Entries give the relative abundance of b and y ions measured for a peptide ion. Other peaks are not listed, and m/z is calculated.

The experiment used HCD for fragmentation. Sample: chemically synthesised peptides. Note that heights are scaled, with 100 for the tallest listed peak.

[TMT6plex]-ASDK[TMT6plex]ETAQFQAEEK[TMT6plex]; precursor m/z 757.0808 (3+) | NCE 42
301.207(42) = b1+,376.276(99) = y1+,388.239(18) = b2+,430.766(9) = b4++,495.287(45) = b5++
503.266(100) = b3+,505.318(66) = y2+,545.811(46) = b6++,581.329(41) = b7++,634.361(37) = y3+
645.359(70) = b8++,705.398(71) = y4+,718.893(18) = b9++,782.922(17) = b10++,818.441(8) = b11++
833.457(24) = y5+,860.524(4) = b4+,882.962(1) = b12++,883.988(8) = y11++,980.525(18) = y6+
985.018(2) = y13++,989.567(9) = b5+,1090.615(5) = b6+,1108.584(7) = y7+,1161.652(6) = b7+
1179.621(6) = y8+,1280.668(5) = y9+,1289.710(5) = b8+,1409.711(3) = y10+,1564.837(1) = b10+

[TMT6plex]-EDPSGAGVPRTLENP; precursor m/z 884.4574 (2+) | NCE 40
116.071(5) = y1+,230.114(2) = y2+,359.213(24) = b1+,474.240(100) = b2+,598.317(4) = b10++
658.325(3) = b4+,705.355(2) = y14++,715.346(5) = b5+,729.389(3) = y6+,769.904(5) = b13++
786.383(6) = b6+,826.442(7) = y7+,826.926(5) = b14++,843.405(23) = b7+,942.473(22) = b8+
982.532(3) = y9+,1053.569(2) = y10+,1110.590(4) = y11+,1197.622(20) = y12+,1294.675(56) = y13+
1409.702(3) = y14+

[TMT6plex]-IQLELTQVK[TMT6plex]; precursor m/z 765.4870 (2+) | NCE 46
343.254(79) = b1+,376.276(47) = y1+,471.313(100) = b2+,475.344(22) = y2+,584.397(31) = b3+
603.403(7) = y3+,704.450(10) = y4+,713.440(60) = b4+,817.534(5) = y5+,826.524(17) = b5+
927.571(9) = b6+,946.577(3) = y6+,1055.630(2) = b7+,1059.661(3) = y7+

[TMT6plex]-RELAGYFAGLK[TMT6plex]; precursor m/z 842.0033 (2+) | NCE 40
376.276(100) = y1+,386.271(41) = b1+,489.360(20) = y2+,515.314(18) = b2+,546.381(36) = y3+
569.316(3) = b8++,597.827(4) = b9++,617.418(25) = y4+,628.398(9) = b3+,699.435(5) = b4+
756.457(12) = b5+,764.487(25) = y5+,919.520(10) = b6+,927.550(10) = y6+,984.572(16) = y7+
1055.609(12) = y8+,1066.588(12) = b7+,1168.693(10) = y9+,1194.647(15) = b9+,1297.735(12) = y10+
1307.731(10) = b10+

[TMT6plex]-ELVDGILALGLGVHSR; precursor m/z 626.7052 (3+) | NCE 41
175.119(6) = y1+,200.109(2) = y3++,262.151(6) = y2+,278.154(3) = y5++,334.696(3) = y6++
359.213(10) = b1+,363.206(4) = y7++,399.210(9) = y3+,419.748(1) = y8++,472.297(18) = b2+
498.278(4) = y4+,555.300(24) = y5+,571.365(14) = b3+,668.384(10) = y6+,686.392(26) = b4+
725.405(53) = y7+,743.414(100) = b5+,838.489(27) = y8+,856.498(67) = b6+,909.526(23) = y9+
969.582(11) = b7+,1022.611(9) = y10+,1040.619(9) = b8+

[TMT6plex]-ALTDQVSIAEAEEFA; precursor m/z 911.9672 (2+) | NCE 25
237.123(29) = y2+,301.207(4) = b1+,366.166(7) = y3+,414.291(4) = b2+,495.209(11) = y4+
630.366(11) = b4+,758.425(21) = b5+,766.325(7) = y7+,857.493(93) = b6+,944.525(50) = b7+
1057.609(100) = b8+,1128.646(57) = b9+,1257.689(64) = b10+,1328.726(29) = b11+,1457.769(18) = b12+
1586.811(11) = b13+

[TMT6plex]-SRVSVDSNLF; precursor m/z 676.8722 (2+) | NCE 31
166.086(7) = y1+,279.170(8) = y2+,379.740(2) = b5++,437.253(78) = b6++,473.303(2) = b2+
480.769(9) = b7++,537.791(100) = b8++,594.333(46) = b9++,758.472(2) = b5+,873.499(12) = b6+
960.531(6) = b7+,1074.574(34) = b8+,1187.658(3) = b9+

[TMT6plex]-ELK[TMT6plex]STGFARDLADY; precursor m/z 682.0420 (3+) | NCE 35
182.081(62) = y1+,297.108(75) = y2+,359.213(100) = b1+,415.281(87) = b3++,458.797(62) = b4++
472.297(37) = b2+,509.321(62) = b5++,537.832(75) = b6++,611.366(100) = b7++,646.884(87) = b8++
782.448(25) = b10++,786.915(50) = y12++,823.394(25) = y7+,843.457(62) = y13++,932.022(25) = b13++
1027.484(37) = y9+,1215.564(12) = y11+

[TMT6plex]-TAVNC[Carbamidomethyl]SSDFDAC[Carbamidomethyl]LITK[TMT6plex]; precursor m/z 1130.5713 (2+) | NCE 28
331.218(26) = b1+,376.276(44) = y1+,402.255(35) = b2+,477.323(93) = y2+,501.323(50) = b3+
590.407(30) = y3+,615.366(25) = b4+,703.492(16) = y4+,775.397(14) = b5+,862.429(21) = b6+
863.522(18) = y5+,934.559(100) = y6+,1049.586(16) = y7+,1064.488(69) = b8+,1196.655(45) = y8+
1211.556(16) = b9+,1311.682(17) = y9+,1326.583(69) = b10+,1397.620(15) = b11+,1398.714(14) = y10+
1670.735(16) = b13+

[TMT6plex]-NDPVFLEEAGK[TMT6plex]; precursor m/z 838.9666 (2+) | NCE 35
344.213(15) = b1+,376.276(10) = y1+,433.297(15) = y2+,459.240(100) = b2+,504.334(17) = y3+
556.293(5) = b3+,633.377(13) = y4+,655.361(11) = b4+,762.419(11) = y5+,802.430(9) = b5+
875.504(8) = y6+,915.514(5) = b6+,1022.572(9) = y7+,1044.556(3) = b7+,1121.640(1) = y8+
1173.599(3) = b8+,1218.693(17) = y9+,1333.720(1) = y10+